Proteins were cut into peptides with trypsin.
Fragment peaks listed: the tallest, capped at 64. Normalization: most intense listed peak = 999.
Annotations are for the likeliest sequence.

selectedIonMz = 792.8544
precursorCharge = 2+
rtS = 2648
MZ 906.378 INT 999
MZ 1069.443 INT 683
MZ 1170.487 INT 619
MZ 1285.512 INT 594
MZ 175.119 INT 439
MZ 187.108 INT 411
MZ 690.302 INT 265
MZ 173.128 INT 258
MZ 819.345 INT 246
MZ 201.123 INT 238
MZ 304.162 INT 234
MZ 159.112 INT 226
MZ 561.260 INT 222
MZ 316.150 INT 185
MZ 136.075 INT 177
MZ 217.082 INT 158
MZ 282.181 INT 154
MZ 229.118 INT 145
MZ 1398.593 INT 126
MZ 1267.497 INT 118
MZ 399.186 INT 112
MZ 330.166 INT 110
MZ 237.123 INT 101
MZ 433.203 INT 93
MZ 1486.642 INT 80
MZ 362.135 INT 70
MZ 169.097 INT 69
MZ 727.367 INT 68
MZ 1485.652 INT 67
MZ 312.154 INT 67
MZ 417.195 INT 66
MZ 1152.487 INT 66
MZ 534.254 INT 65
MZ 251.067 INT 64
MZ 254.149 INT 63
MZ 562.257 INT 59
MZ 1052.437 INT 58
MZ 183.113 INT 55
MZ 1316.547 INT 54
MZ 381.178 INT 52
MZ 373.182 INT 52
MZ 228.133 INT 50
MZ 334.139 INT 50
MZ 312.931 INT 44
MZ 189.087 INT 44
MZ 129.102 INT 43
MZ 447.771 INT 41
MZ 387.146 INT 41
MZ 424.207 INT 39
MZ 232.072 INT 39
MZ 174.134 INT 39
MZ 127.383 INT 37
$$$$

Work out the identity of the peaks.
y1+ (175.119), y2+ (304.162), y3+ (433.203), y4+ (561.260), y5+ (690.302), y6+ (819.345), y7+ (906.378), y8+ (1069.443), y9+ (1170.487), y10+ (1285.512), y11+ (1398.593), b2+ (187.108), b10+ (1152.487), y10-H2O+ (1267.497), b2-H2O+ (169.097), b3-H2O+ (282.181), a2+ (159.112), internal-SL-CO (173.128), internal-SL-H2O (183.113), internal-DT-CO (189.087), internal-SL (201.123), internal-DT (217.082), internal-LD (229.118), internal-LDT-H2O (312.154), internal-SLD (316.150), internal-LDT (330.166), internal-SLDT (417.195), Imm-Y (136.075)

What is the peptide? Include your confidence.
VSLDTYSEEQEER (confident, 99%)

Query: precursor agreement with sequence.
The calculated m/z equals 792.8548; accordingly, the error equals -0.5 ppm.